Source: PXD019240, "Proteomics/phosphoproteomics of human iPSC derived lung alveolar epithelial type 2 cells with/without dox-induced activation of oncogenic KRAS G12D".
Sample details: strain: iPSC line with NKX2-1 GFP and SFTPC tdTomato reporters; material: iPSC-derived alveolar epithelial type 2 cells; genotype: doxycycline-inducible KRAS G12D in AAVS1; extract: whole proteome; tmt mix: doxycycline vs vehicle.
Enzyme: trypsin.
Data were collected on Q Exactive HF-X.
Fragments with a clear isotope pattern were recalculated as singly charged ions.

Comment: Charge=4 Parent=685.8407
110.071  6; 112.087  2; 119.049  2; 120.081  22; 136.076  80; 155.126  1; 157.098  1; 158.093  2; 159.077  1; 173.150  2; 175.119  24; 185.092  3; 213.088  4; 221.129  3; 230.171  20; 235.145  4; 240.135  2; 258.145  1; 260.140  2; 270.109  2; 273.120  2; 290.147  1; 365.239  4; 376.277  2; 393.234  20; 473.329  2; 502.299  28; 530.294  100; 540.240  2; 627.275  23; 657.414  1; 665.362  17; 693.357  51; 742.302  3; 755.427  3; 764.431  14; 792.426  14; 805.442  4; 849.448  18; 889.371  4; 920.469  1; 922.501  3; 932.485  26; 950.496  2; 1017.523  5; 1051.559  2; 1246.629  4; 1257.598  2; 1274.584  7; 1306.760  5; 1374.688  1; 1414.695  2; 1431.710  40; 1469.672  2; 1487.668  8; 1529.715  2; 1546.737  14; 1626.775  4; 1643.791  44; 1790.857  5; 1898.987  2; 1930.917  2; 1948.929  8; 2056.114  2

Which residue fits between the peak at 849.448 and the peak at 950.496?
For a gap of 101.048, the match is threonine (T), with residue mass 101.048.

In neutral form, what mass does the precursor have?
It is 2739.334 Da, since (m/z − 1.00728) × 4 gives that value.

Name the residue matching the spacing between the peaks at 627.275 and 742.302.
A residue mass of 115.027, that of aspartate (D), matches the observed gap of 115.027.

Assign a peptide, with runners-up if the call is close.
- [TMT6plex]-YHYVGTFPDGQK[TMT6plex]FDSSYDR, 99%

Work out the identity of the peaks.
110.071 (imm(H)), 112.087 (imm(R-NH3)), 120.081 (imm(F)), 136.076 (imm(Y)), 157.098 (int VG), 158.093 (y(1)-NH3), 159.077 (int GT), 175.119 (y(1)), 185.092 (int PD-CO), 213.088 (int PD), 230.171 (cleaved tag), 240.135 (int VGT-H2O), 258.145 (int VGT), 270.109 (int PDG), 273.120 (y(2)-NH3), 290.147 (y(2)), 365.239 (a(1)), 393.234 (b(1)), 502.299 (a(2)), 530.294 (b(2)), 540.240 (y(4)), 627.275 (y(5)), 665.362 (a(3)), 693.357 (b(3)), 742.302 (y(6)), 755.427 (int PDGQK[TMT6plex]), 764.431 (a(4)), 792.426 (b(4)), 849.448 (b(5)), 889.371 (y(7)), 922.501 (a(6)), 932.485 (b(6)-H2O), 950.496 (b(6)), 1246.629 (y(8)), 1374.688 (y(9)), 1414.695 (y(10)-NH3), 1431.710 (y(10)), 1529.715 (y(11)-NH3), 1546.737 (y(11)), 1626.775 (y(12)-NH3), 1643.791 (y(12)), 1790.857 (y(13)), 1930.917 (y(15)-H2O), 1948.929 (y(15))

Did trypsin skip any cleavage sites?
1; cleavage was missed after K12.